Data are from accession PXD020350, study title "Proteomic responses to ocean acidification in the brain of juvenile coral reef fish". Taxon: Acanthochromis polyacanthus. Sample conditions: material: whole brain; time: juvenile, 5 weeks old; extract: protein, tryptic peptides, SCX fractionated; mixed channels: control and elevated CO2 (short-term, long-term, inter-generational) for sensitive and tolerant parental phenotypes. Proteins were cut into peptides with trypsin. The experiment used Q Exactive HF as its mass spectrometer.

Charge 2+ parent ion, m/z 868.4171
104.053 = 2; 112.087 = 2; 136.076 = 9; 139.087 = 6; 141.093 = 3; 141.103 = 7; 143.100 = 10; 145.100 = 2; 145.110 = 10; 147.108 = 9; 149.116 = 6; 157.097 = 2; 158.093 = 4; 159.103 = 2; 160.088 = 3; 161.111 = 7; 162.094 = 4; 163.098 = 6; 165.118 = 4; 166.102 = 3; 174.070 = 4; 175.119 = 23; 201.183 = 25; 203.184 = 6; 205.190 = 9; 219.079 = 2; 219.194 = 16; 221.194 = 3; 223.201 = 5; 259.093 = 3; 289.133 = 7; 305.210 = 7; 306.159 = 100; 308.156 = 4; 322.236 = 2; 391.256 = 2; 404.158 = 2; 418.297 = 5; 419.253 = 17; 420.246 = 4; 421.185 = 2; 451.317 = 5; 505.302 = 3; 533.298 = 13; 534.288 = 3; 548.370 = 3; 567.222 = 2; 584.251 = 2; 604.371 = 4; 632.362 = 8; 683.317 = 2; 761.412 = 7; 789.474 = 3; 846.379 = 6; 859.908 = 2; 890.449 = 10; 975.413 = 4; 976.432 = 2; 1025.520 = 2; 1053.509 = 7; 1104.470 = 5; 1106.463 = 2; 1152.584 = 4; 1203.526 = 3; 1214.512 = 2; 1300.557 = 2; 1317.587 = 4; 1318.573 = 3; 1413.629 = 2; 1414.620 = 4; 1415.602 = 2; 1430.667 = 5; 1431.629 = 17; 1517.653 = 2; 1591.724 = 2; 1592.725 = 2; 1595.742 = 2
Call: (itraq8)-NNVEEYVYDMR [very high]
Theoretical neutral mass: 1734.8190 Da
Error: +0.4 ppm
Explained intensity: 56%
Measured neutral mass: 1734.820 Da
Order taken from the database: none
Marked peaks:
  104.053 imm(M)
  112.087 imm(R-17)
  136.076 imm(Y)
  158.093 y1-17
  175.119 y1
  259.093 internal EE
  289.133 y2-17
  305.210 cleaved tag
  306.159 y2
  391.256 a1
  404.158 y3-17
  419.253 b1
  421.185 y3
  505.302 a2
  533.298 b2
  567.222 y4-17
  584.251 y4
  604.371 a3
  632.362 b3
  683.317 y5
  761.412 b4
  846.379 y6
  859.908 parent-17(2+)
  890.449 b5
  975.413 y7
  1025.520 a6
  1053.509 b6
  1104.470 y8
  1152.584 b7
  1203.526 y9
  1300.557 y10-17
  1317.587 y10
  1413.629 b9-17
  1430.667 b9